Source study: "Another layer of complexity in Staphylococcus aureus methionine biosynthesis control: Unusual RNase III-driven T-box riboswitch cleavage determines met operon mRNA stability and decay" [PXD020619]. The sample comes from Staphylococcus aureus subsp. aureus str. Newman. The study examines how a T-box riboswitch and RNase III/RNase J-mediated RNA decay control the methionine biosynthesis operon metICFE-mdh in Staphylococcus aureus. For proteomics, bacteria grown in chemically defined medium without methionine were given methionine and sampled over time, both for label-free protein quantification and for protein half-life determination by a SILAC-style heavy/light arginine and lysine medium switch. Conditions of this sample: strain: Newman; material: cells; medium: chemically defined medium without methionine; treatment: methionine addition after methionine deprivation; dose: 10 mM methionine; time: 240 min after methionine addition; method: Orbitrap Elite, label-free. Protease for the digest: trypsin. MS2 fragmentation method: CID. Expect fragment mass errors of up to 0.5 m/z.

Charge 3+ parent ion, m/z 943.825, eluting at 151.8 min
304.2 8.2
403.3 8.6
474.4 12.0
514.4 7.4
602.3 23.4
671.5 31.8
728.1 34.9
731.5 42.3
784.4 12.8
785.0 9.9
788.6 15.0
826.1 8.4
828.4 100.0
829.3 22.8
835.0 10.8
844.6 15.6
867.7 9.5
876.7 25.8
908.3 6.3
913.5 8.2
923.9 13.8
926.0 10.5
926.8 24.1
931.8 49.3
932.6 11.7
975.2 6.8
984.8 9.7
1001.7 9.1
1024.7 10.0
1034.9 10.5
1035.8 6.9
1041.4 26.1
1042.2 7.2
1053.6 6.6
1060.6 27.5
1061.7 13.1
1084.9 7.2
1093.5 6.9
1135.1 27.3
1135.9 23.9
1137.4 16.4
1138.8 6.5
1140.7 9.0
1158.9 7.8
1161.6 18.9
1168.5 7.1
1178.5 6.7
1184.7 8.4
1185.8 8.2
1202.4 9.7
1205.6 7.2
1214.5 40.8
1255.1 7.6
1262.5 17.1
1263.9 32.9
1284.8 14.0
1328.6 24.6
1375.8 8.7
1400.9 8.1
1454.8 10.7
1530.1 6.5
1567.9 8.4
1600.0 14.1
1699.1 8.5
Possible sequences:
1. [Carbamidomethyl]-VNDQTNVPVIFGILTTESIEQAVER, 55%
2. VND[Carbamidomethyl]QTNVPVIFGILTTESIEQAVER, 10%
Peak assignments for the first candidate: y2 = 304.2 | y3 = 403.3 | y4 = 474.4 | b4 = 514.4 | y5 = 602.3 | b12^2+ = 671.5 | b13^2+ = 728.1 | y6 = 731.5 | b14^2+ = 784.4 | b15-H2O^2+ = 826.1 | b7 = 828.4 | b7 M+1 = 829.3 | b15^2+ = 835.0 | y7 = 844.6 | b16-H2O^2+ = 876.7 | b8-NH3 = 908.3 | y8-H2O = 913.5 | y8 = 931.8 | b18-H2O^2+ = 984.8 | y18^2+ = 1001.7 | b9 = 1024.7 | y19-H2O^2+ = 1042.2 | y9 = 1060.6 | y9 M+1 = 1061.7 | b10 = 1137.4 | y21^2+ = 1158.9 | y10 = 1161.6 | b21^2+ = 1178.5 | b22^2+ = 1214.5 | y11 = 1262.5 | b23^2+ = 1263.9 | b11 = 1284.8 | b24^2+ or y24-H2O^2+ = 1328.6 | y12 = 1375.8 | b13 = 1454.8 | b14 = 1567.9